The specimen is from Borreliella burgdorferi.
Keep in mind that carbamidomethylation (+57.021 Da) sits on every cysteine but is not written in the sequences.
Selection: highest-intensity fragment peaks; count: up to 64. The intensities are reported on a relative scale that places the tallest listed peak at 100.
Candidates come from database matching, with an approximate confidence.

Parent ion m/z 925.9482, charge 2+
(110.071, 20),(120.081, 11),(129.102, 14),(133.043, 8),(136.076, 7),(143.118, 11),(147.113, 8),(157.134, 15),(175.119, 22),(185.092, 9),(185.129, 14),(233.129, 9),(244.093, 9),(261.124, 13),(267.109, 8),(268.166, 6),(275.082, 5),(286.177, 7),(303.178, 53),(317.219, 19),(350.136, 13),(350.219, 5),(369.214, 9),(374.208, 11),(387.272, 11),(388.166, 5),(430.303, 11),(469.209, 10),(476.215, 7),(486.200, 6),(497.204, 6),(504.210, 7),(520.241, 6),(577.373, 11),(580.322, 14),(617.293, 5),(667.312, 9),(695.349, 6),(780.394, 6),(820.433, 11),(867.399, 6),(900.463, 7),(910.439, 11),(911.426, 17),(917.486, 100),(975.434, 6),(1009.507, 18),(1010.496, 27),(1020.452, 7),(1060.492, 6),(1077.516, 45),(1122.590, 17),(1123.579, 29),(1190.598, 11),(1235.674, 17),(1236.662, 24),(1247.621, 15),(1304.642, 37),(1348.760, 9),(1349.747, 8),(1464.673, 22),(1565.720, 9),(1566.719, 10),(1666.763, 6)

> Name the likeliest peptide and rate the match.
AITTCGGLCPGFNDVIR
P(correct): 0.99

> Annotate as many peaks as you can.
y8 917.486 | y9 1077.516 | y12 1304.642 | y1 175.119 | a2 157.134 | y11 1247.621 | b2 185.129 | y3 387.272 | immonium F 120.081 | y7 820.433 | y10 1190.598 | y14 13C 1566.719 | y14 1565.720 | b4-H2O 369.214 | immonium C(cam) 133.043 | ITTC internal 476.215 | b3 286.177 | y8-NH3 900.463 | y15 1666.763 | y9-NH3 1060.492 | b3-H2O 268.166 | CGGL internal 388.166 | CGG internal 275.082

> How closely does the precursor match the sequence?
A theoretical m/z of 925.9480 puts the error at +0.2 ppm.

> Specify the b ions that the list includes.
b2 and b3.